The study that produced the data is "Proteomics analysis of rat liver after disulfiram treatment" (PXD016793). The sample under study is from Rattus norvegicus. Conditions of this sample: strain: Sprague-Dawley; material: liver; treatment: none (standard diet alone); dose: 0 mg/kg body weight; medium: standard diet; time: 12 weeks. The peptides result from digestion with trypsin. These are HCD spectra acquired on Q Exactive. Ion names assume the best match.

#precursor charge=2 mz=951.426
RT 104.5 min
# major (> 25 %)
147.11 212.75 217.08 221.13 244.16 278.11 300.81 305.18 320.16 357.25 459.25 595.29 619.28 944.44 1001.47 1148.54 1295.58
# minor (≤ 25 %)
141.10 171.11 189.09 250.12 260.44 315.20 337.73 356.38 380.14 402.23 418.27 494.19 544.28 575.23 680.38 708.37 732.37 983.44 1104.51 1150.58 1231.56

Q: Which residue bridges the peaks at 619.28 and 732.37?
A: The gap is 113.09, which matches leucine or isoleucine (L/I), residue mass 113.08.

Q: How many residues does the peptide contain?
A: Peptide length = 17 residues.

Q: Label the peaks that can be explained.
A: 147.11: y1 +K, 305.18: y3 +GT, 402.23: y4 +P, 459.25: y5 +G, 619.28: y6 +C(cam), 732.37: y7 +I, 944.44: y9 +PD, 1001.47: y10 +G, 1148.54: y11 +F, 1295.58: y12 +M(ox), 217.08: b2 +SE, 380.14: b3 +Y, 494.19: b4 +N, 189.09: a2, 250.12: internal-YN-CO, 278.11: internal-YN

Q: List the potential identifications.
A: SEYNIM(ox)FGPDIC(cam)GPGTK
How sure: 99%

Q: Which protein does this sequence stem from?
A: Calreticulin (Calr, P18418), residues 126 to 142.

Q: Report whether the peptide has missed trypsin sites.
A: No site was missed.

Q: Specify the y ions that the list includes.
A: y1, y3, y4, y5, y6, y7, y9, y10, y11 and y12.